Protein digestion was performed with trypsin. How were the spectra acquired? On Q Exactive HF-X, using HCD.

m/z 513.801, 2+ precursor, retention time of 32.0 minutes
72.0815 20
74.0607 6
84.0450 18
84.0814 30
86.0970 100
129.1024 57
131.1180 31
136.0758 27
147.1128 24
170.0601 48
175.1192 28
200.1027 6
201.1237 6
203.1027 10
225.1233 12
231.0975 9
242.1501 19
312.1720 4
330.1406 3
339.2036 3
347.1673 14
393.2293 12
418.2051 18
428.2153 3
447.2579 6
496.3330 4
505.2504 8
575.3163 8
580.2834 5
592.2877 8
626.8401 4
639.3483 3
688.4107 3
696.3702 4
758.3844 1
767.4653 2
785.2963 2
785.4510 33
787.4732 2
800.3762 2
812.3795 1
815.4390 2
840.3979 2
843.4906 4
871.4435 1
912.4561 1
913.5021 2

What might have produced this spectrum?
LQPLQGSGVK
P(correct): 0.99
Next best: nothing close

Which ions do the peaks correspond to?
147.1128	y1
447.2579	y5
575.3163	y6
785.4510	y8
393.2293	y8++
913.5021	y9
242.1501	b2
339.2036	b3
129.1024	y1-H2O
225.1233	b2-NH3
330.1406	int. QGSG
72.0815	immonium V
84.0450	immonium Q-NH3
84.0814	immonium K-NH3
86.0970	immonium L/I